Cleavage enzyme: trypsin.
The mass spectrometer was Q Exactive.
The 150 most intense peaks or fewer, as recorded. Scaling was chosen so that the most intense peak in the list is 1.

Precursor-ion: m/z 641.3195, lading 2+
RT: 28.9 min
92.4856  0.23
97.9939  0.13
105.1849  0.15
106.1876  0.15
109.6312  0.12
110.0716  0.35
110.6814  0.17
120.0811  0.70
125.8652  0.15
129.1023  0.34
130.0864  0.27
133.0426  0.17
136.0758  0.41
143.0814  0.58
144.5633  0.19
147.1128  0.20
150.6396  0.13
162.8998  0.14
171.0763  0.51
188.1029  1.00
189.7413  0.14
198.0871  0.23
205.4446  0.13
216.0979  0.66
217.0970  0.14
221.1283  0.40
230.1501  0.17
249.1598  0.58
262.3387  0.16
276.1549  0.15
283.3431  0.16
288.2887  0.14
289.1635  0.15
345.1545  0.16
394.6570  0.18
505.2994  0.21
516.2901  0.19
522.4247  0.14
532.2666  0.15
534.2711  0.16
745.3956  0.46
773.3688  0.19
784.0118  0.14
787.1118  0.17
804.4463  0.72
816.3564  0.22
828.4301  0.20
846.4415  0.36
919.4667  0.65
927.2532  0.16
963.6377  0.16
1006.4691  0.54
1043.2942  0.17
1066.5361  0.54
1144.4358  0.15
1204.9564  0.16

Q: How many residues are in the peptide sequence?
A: Its length is 11 residues.

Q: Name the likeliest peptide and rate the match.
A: NTFDGELTKEK (99%)

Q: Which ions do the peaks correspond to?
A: 188.1029 a2, 804.4463 y7, 120.0811 imm. F, 216.0979 b2, 919.4667 y8, 1006.4691 b9, 1066.5361 y9, 129.1023 y1-H2O, 130.0864 y1-NH3, 198.0871 b2-H2O, 505.2994 y4, 147.1128 y1, 345.1545 b3-H2O, 276.1549 y2

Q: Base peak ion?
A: m/z 188.1029 is labelled a2, which refers to the first 2 residues (NT), charge 1+, minus CO.

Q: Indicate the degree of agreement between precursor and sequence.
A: With a calculated m/z of 641.3197, the error comes to -0.3 ppm.

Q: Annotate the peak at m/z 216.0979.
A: What appears at m/z 216.0979 is b2, namely the first 2 residues (NT), charge 1+.